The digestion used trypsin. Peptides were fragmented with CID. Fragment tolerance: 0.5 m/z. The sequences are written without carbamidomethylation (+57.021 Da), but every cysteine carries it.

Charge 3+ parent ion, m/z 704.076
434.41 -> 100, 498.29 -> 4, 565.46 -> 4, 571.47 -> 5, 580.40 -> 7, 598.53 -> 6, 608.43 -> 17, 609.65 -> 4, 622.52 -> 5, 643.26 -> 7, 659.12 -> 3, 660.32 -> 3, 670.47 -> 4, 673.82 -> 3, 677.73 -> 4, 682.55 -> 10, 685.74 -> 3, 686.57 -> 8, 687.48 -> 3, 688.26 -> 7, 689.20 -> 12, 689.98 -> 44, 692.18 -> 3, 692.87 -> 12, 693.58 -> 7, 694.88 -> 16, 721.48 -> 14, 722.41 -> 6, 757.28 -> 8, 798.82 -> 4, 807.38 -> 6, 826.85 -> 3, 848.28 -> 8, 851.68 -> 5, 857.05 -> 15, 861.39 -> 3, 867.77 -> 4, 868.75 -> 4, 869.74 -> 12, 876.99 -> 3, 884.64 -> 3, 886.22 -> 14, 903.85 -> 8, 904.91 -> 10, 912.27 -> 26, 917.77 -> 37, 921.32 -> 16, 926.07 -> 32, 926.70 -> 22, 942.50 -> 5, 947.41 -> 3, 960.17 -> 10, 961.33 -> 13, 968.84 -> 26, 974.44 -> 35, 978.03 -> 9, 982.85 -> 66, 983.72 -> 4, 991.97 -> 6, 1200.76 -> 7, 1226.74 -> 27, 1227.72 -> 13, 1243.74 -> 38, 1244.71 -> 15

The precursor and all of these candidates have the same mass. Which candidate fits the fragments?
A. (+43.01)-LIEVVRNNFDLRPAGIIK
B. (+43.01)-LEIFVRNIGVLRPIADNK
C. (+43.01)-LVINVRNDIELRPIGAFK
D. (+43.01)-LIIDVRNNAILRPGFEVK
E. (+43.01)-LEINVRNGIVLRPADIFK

A fits best. b and y ions that find a matching peak: 14 for A, 5 for B, 3 for C, 12 for D and 3 for E.

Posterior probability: 85%
Annotated peaks:
434.41: b7^2+ or y8^2+
498.29: b4
598.53: y6
757.28: b12^2+
869.74: b15^2+
912.27: y16-H2O^2+
921.32: y16^2+
926.07: b16^2+
968.84: y17-H2O^2+
978.03: y17^2+
982.85: b17^2+ or y9
1226.74: y11-NH3 or b10-NH3
1243.74: y11 or b10